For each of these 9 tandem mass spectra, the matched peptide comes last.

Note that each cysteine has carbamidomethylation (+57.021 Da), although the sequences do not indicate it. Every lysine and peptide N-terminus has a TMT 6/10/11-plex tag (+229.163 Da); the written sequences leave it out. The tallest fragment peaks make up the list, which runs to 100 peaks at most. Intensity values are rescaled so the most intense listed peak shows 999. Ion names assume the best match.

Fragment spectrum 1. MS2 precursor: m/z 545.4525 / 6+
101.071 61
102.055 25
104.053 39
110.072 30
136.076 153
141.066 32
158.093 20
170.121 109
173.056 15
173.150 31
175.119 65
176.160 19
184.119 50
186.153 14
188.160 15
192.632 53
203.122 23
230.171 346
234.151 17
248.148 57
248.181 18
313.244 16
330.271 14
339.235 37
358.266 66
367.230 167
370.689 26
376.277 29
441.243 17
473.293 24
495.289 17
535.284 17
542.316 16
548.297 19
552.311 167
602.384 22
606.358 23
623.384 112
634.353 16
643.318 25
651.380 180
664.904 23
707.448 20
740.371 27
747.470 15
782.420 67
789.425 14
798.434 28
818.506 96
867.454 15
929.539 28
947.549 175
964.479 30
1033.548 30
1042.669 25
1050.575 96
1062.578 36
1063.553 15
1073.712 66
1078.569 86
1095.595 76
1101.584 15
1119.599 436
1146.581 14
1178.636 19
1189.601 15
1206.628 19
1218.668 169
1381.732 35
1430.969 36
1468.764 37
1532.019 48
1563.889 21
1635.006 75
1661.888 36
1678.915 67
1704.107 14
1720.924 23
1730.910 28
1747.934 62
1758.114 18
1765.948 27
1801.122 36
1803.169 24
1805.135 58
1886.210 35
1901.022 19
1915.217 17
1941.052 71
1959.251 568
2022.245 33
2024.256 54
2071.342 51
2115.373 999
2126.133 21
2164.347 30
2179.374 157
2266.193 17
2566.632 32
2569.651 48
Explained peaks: 175.12 -> y1 | 747.47 -> y4 | 818.51 -> y5 | 947.55 -> y6 | 1062.58 -> y7 | 1119.60 -> y8 | 1218.67 -> y9 | 1381.73 -> y10 | 367.23 -> b1 | 184.12 -> b1++ | 495.29 -> b2 | 248.15 -> b2++ | 552.31 -> b3 | 651.38 -> b4 | 782.42 -> b5 | 535.28 -> b8++ | 158.09 -> y1-NH3 | 602.38 -> y3-NH3 | 929.54 -> y6-H2O | 1101.58 -> y8-H2O | 634.35 -> b4-NH3 | 339.24 -> a1 | 623.38 -> a4 | 101.07 -> imm. Q | 102.06 -> imm. E | 104.05 -> imm. M | 110.07 -> imm. H | 136.08 -> imm. Y | 230.17 -> intact tag
Candidate: HQGVMVGMGQKDCYVGDEAQSKR
Chance of being right: 99%
Runners-up: n/a
Modifications: only the fixed ones
Bond coverage: 14 of 22

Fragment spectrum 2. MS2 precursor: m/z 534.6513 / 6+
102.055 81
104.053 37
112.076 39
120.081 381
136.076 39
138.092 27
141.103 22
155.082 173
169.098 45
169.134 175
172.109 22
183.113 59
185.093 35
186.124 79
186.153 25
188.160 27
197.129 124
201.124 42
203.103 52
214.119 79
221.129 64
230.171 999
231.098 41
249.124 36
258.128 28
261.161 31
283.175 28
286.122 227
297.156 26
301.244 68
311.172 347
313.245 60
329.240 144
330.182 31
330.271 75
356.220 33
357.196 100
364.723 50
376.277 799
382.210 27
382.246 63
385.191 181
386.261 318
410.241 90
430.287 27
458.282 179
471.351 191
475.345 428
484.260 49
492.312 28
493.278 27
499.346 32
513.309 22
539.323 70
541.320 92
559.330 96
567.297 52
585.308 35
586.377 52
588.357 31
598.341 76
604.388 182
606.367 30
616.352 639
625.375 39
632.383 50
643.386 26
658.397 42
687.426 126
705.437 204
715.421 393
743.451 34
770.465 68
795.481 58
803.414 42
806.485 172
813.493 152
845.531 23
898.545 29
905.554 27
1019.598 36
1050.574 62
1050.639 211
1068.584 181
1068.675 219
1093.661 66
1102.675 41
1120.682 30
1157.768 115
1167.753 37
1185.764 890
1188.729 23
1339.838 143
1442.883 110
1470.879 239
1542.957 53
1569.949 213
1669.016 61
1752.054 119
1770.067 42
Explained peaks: 376.28 -> y1 | 475.35 -> y2 | 604.39 -> y3 | 705.44 -> y4 | 806.49 -> y5 | 905.55 -> y6 | 1019.60 -> y7 | 329.24 -> b1 | 458.28 -> b2 | 559.33 -> b3 | 616.35 -> b4 | 715.42 -> b5 | 1185.76 -> b7 | 1339.84 -> b9 | 1470.88 -> b10 | 1569.95 -> b11 | 1669.02 -> b12 | 1770.07 -> b13 | 586.38 -> y3-H2O | 687.43 -> y4-H2O | 541.32 -> b3-H2O | 598.34 -> b4-H2O | 1167.75 -> b7-H2O | 1752.05 -> b13-H2O | 301.24 -> a1 | 430.29 -> a2 | 588.36 -> a4 | 1157.77 -> a7 | 1442.88 -> a10 | 141.10 -> internal-AP-CO | 155.08 -> internal-PG | 169.10 -> internal-AP | 169.13 -> internal-PV-CO | 183.11 -> internal-VT-H2O | 185.09 -> internal-TT-H2O | 186.12 -> internal-VN-CO | 197.13 -> internal-PV | 201.12 -> internal-VT | 203.10 -> internal-TT | 214.12 -> internal-VN | 221.13 -> internal-TF-CO | 231.10 -> internal-ET | 249.12 -> internal-TF | 286.12 -> internal-PGM | 311.17 -> internal-PVN | 382.21 -> internal-APVN | 385.19 -> internal-PGMV | 410.24 -> internal-PVNV | 471.35 -> internal-LK | 484.26 -> internal-PGMVV | 585.31 -> internal-PGMVVT | 643.39 -> internal-KPGM | 102.06 -> imm. E | 104.05 -> imm. M | 120.08 -> imm. F | 230.17 -> intact tag
Candidate: VETGVLKPGMVVTFAPVNVTTEVK
Chance of being right: 99%
Runners-up: n/a
Modifications: only the fixed ones
Bond coverage: 18 of 23

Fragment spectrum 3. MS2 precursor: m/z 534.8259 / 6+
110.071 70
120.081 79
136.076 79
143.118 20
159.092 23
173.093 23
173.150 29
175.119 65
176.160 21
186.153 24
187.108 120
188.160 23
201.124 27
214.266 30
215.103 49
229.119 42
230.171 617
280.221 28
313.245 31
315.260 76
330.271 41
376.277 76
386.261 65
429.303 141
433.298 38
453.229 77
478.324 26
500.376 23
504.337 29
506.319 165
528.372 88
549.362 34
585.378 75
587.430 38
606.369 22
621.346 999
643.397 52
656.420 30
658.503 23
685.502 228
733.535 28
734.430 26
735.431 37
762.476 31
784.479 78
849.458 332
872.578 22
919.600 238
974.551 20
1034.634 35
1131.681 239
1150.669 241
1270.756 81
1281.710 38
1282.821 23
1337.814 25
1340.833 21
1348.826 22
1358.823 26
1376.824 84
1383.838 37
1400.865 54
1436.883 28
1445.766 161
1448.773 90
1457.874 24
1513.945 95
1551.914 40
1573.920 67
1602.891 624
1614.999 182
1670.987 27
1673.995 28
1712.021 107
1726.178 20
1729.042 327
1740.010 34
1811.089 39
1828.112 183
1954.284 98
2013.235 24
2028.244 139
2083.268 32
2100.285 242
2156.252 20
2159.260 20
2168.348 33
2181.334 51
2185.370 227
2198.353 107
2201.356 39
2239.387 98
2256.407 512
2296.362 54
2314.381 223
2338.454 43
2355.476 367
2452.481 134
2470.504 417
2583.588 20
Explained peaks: 376.28 -> y1 | 733.54 -> y2 | 919.60 -> y4 | 1034.63 -> y5 | 1131.68 -> y6 | 1400.87 -> y8 | 1513.95 -> y9 | 1615.00 -> y10 | 1729.04 -> y11 | 1828.11 -> y12 | 2185.37 -> y13 | 2256.41 -> y14 | 2355.48 -> y15 | 2470.50 -> y16 | 2583.59 -> y17 | 506.32 -> b2 | 621.35 -> b3 | 734.43 -> b4 | 849.46 -> b5 | 1376.82 -> b8 | 1270.76 -> y7-NH3 | 1383.84 -> y8-NH3 | 1712.02 -> y11-NH3 | 1811.09 -> y12-NH3 | 2168.35 -> y13-NH3 | 2239.39 -> y14-NH3 | 2338.45 -> y15-NH3 | 2452.48 -> y16-H2O | 1358.82 -> b8-H2O | 1457.87 -> b9-H2O | 315.26 -> a1 | 478.32 -> a2 | 1348.83 -> a8 | 187.11 -> internal-DV-CO | 201.12 -> internal-DI-CO | 215.10 -> internal-DV | 229.12 -> internal-DI | 429.30 -> internal-AK | 528.37 -> internal-VAK | 643.40 -> internal-DVAK | 136.08 -> imm. Y | 230.17 -> intact tag
Candidate: LYDIDVAKVNTLIRPDGEKK
Chance of being right: 99%
Runners-up: n/a
Modifications: only the fixed ones
Bond coverage: 16 of 19

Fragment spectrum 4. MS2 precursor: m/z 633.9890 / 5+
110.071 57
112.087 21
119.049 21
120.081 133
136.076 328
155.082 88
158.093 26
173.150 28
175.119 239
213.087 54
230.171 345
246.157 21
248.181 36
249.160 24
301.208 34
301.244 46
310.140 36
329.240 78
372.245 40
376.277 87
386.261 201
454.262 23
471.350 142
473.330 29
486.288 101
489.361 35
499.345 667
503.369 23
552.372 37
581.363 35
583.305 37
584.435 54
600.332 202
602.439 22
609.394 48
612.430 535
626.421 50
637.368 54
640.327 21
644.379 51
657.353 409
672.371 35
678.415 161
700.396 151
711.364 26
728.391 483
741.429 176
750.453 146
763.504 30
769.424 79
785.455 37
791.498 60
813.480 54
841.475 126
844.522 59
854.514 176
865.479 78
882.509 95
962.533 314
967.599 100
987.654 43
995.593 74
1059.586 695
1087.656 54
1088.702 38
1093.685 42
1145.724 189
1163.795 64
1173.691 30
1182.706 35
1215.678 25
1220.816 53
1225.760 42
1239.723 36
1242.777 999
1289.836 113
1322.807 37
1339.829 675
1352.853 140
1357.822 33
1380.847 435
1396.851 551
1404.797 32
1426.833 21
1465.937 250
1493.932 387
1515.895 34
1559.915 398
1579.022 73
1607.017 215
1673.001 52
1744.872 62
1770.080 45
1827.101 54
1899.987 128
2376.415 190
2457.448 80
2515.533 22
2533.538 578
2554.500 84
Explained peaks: 175.12 -> y1 | 246.16 -> y2 | 987.65 -> y7 | 1088.70 -> y8 | 1145.72 -> y9 | 1242.78 -> y10 | 1339.83 -> y11 | 1396.85 -> y12 | 1559.92 -> y13 | 1673.00 -> y14 | 2457.45 -> y19 | 2554.50 -> y20 | 329.24 -> b1 | 386.26 -> b2 | 499.35 -> b3 | 612.43 -> b4 | 1163.80 -> b7 | 1220.82 -> b8 | 1380.85 -> b9 | 1493.93 -> b10 | 1607.02 -> b11 | 1770.08 -> b12 | 1827.10 -> b13 | 158.09 -> y1-NH3 | 1225.76 -> y10-NH3 | 1322.81 -> y11-NH3 | 301.24 -> a1 | 471.35 -> a3 | 584.44 -> a4 | 1352.85 -> a9 | 1465.94 -> a10 | 1579.02 -> a11 | 155.08 -> internal-GP | 552.37 -> internal-PPK | 609.39 -> internal-PPKG | 672.37 -> internal-PKGC | 769.42 -> internal-PPKGC | 785.46 -> internal-PKGCL | 882.51 -> internal-PPKGCL | 112.09 -> imm. R-NH3 | 136.08 -> imm. Y | 230.17 -> intact tag
Candidate: VGIIPPKGCLLYGPPGTGKTLLAR
Chance of being right: 99%
Runners-up: n/a
Modifications: only the fixed ones
Bond coverage: 18 of 23

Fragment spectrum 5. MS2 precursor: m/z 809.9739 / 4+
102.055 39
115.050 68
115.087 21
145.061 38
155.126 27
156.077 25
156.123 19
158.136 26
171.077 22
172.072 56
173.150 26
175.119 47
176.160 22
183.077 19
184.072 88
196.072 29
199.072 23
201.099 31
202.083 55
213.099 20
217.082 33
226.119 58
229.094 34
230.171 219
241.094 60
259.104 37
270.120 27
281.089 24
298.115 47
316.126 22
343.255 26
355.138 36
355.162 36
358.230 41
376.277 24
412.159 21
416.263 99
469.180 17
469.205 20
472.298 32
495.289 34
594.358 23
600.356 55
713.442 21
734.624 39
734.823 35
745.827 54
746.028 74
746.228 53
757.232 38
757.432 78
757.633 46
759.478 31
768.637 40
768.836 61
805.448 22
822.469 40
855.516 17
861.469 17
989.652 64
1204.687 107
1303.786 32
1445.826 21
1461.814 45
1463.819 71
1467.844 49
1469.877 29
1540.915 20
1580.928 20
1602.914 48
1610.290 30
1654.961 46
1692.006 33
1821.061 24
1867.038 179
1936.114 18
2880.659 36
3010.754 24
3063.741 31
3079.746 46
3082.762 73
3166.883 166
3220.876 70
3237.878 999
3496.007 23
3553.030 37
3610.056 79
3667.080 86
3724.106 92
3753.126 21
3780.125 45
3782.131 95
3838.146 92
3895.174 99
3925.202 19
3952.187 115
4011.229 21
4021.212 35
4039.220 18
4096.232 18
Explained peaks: 376.28 -> y1 | 989.65 -> y4 | 358.23 -> b1 | 495.29 -> b2 | 594.36 -> b3 | 822.47 -> b5 | 1821.06 -> b12 | 805.45 -> b5-NH3 | 102.06 -> imm. E | 230.17 -> intact tag
Candidate: QHVIDGEKTIIQNPTDQQKK
Chance of being right: 90%
Runners-up: n/a
Modifications: only the fixed ones
Bond coverage: 7 of 19

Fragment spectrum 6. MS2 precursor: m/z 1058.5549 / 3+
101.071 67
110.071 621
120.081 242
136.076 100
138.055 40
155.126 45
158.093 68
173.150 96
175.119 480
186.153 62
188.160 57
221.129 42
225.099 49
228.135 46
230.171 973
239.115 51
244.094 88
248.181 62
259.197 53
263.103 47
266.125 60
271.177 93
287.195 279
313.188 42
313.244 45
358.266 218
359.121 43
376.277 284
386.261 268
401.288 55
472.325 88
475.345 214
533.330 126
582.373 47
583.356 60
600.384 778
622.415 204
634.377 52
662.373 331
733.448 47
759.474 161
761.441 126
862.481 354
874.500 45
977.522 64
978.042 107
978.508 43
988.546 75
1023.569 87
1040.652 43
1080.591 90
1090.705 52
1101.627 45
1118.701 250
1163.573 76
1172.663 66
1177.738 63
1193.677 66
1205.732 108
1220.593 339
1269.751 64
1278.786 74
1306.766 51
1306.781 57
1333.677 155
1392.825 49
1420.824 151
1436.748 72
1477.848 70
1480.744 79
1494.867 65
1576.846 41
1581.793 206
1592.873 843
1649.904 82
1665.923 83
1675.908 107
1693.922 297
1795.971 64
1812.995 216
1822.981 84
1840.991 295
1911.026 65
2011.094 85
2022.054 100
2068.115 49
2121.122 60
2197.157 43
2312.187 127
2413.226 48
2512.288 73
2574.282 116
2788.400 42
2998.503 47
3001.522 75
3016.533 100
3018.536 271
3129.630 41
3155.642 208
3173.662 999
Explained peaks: 175.12 -> y1 | 401.29 -> y3 | 472.33 -> y4 | 600.38 -> y5 | 862.48 -> y7 | 1163.57 -> y10 | 1220.59 -> y11 | 1333.68 -> y12 | 1480.74 -> y13 | 1581.79 -> y14 | 2413.23 -> y20 | 2512.29 -> y21 | 2788.40 -> y23 | 287.20 -> b1 | 386.26 -> b2 | 533.33 -> b3 | 662.37 -> b4 | 761.44 -> b5 | 1118.70 -> b6 | 1205.73 -> b7 | 1306.78 -> b8 | 1420.82 -> b9 | 1477.85 -> b10 | 1592.87 -> b11 | 1693.92 -> b12 | 1840.99 -> b13 | 2011.09 -> b15 | 2068.12 -> b16 | 2197.16 -> b17 | 2312.19 -> b18 | 2574.28 -> b20 | 158.09 -> y1-NH3 | 271.18 -> y2-NH3 | 583.36 -> y5-NH3 | 1675.91 -> b12-H2O | 1822.98 -> b13-H2O | 259.20 -> a1 | 358.27 -> a2 | 634.38 -> a4 | 733.45 -> a5 | 1090.71 -> a6 | 1177.74 -> a7 | 1278.79 -> a8 | 1392.83 -> a9 | 1665.92 -> a12 | 1813.00 -> a13 | 3173.66 -> parent | 228.14 -> internal-LGG | 244.09 -> internal-DQ | 263.10 -> internal-DF | 313.19 -> internal-QAL | 359.12 -> internal-GGED | 101.07 -> imm. Q | 120.08 -> imm. F | 230.17 -> intact tag
Candidate: GVFEVKSTNGDTFLGGEDFDQALLR
Chance of being right: 99%
Runners-up: n/a
Modifications: only the fixed ones
Bond coverage: 22 of 24

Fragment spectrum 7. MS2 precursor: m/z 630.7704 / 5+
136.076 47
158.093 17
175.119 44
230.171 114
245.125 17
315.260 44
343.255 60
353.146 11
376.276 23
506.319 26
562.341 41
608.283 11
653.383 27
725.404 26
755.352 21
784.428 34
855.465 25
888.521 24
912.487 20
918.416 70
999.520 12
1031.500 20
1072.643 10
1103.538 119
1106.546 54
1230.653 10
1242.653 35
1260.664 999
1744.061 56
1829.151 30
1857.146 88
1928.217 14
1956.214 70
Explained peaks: 376.28 -> y1 | 562.34 -> y3 | 725.40 -> y4 | 888.52 -> b4 | 1072.64 -> b6 | 1744.06 -> b10 | 1857.15 -> b11 | 1956.21 -> b12 | 1829.15 -> a11 | 1928.22 -> a12 | 136.08 -> imm. Y | 230.17 -> intact tag
Candidate: GKEDALVTKNLVPGESVYGEK
Chance of being right: 90%
Runners-up: n/a
Modifications: only the fixed ones
Bond coverage: 8 of 20

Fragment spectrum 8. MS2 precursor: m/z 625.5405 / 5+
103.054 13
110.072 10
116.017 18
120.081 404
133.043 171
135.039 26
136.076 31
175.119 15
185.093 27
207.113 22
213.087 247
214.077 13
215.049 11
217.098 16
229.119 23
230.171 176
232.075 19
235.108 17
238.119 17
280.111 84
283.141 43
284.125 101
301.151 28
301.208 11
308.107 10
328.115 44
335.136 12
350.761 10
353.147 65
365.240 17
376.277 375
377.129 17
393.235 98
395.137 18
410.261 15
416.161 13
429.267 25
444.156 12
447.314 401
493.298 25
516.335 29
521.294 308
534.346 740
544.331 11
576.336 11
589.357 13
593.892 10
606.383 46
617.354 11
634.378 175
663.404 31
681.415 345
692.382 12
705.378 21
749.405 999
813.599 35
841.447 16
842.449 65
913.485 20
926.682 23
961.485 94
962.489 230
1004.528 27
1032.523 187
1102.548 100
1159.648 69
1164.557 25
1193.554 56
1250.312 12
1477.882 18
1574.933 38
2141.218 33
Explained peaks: 175.12 -> y1 | 1159.65 -> y8 | 2141.22 -> y15 | 301.21 -> b1 | 429.27 -> b2 | 576.34 -> b3 | 705.38 -> b4 | 120.08 -> imm. F | 133.04 -> imm. C(cam) | 136.08 -> imm. Y | 230.17 -> intact tag
Candidate: AQFEYDPAKDDLIPCKEAGIR
Chance of being right: 90%
Runners-up: n/a
Modifications: only the fixed ones
Bond coverage: 7 of 20

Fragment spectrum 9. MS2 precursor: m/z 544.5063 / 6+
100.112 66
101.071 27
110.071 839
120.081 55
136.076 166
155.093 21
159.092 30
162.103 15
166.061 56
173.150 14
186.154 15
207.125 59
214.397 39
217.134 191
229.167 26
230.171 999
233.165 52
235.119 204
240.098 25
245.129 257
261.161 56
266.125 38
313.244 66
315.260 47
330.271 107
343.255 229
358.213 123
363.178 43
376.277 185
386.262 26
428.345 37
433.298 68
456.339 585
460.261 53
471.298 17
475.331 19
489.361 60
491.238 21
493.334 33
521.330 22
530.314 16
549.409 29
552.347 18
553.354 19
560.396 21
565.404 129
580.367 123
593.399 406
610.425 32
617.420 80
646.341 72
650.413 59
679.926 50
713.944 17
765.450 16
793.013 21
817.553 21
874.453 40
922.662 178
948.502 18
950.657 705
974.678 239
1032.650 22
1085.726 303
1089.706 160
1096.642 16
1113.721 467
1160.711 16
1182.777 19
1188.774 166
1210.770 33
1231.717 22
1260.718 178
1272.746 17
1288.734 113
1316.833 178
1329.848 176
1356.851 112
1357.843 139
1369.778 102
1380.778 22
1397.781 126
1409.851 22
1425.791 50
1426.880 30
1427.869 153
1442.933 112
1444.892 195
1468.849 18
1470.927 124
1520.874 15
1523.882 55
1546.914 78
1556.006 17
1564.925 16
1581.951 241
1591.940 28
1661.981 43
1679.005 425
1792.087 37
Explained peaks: 376.28 -> y1 | 489.36 -> y2 | 560.40 -> y3 | 617.42 -> y4 | 974.68 -> y5 | 1089.71 -> y6 | 1188.77 -> y7 | 1316.83 -> y8 | 1444.89 -> y9 | 1581.95 -> y10 | 1679.01 -> y11 | 1792.09 -> y12 | 343.26 -> b1 | 456.34 -> b2 | 593.40 -> b3 | 950.66 -> b4 | 1113.72 -> b5 | 1210.77 -> b6 | 1357.84 -> b7 | 1470.93 -> b8 | 650.41 -> y8-NH3++ | 1426.88 -> y9-H2O | 1427.87 -> y9-NH3 | 713.94 -> y9-H2O++ | 1564.93 -> y10-NH3 | 1661.98 -> y11-NH3 | 315.26 -> a1 | 428.35 -> a2 | 565.40 -> a3 | 922.66 -> a4 | 1085.73 -> a5 | 1182.78 -> a6 | 1329.85 -> a7 | 1442.93 -> a8 | 207.13 -> internal-PH-CO | 217.13 -> internal-PF-CO | 233.17 -> internal-FI-CO | 235.12 -> internal-PH | 245.13 -> internal-PF | 261.16 -> internal-FI | 266.13 -> internal-HQ | 358.21 -> internal-PFI | 363.18 -> internal-PHQ | 471.30 -> internal-PFIL | 491.24 -> internal-PHQQ | 493.33 -> internal-KY-CO | 521.33 -> internal-KY | 530.31 -> internal-DKG | 765.45 -> internal-KYPF | 101.07 -> imm. Q | 110.07 -> imm. H | 120.08 -> imm. F | 136.08 -> imm. Y | 230.17 -> intact tag
Candidate: LLHKYPFILPHQQVDKGAIK
Chance of being right: 99%
Runners-up: n/a
Modifications: only the fixed ones
Bond coverage: 19 of 19

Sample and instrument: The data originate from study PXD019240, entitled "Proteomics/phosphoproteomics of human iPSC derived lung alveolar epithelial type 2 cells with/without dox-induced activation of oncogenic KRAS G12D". The biological material was derived from Homo sapiens. Proteins were cut into peptides with trypsin. Acquisition was done on Q Exactive HF-X. Charge deconvolution was applied to those fragments whose charge was readable.